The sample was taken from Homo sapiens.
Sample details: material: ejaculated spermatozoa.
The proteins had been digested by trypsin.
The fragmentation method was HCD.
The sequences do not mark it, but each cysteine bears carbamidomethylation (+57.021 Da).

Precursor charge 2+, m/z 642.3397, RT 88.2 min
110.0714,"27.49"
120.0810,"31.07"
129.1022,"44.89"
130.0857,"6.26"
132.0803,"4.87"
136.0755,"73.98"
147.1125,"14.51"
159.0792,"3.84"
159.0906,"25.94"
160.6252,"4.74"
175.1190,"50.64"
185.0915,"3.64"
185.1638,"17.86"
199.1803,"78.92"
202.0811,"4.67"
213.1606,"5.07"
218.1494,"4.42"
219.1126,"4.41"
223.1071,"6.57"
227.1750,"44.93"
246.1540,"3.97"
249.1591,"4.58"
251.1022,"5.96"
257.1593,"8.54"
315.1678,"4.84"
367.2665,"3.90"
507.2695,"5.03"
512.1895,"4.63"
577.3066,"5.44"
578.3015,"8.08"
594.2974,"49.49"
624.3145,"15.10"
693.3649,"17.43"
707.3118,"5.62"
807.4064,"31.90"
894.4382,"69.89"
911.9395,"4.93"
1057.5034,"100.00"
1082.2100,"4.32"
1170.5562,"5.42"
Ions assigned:
120.0810 → F immonium
136.0755 → Y immonium
175.1190 → y1
199.1803 → a2
202.0811 → SN internal
219.1126 → FA internal
223.1071 → YS-CO internal
227.1750 → b2
246.1540 → y2
251.1022 → YS internal
507.2695 → y4
594.2974 → y5
693.3649 → y6
807.4064 → y7
894.4382 → y8
1057.5034 → y9
Best candidate: LLYSNVSNFAR
Match confidence: high
Theoretical neutral mass: 1282.6670 Da; Bond coverage: 8 of 10; Protein match: Clathrin heavy chain 2 (CLTCL1, P53675); Residues: 1216-1226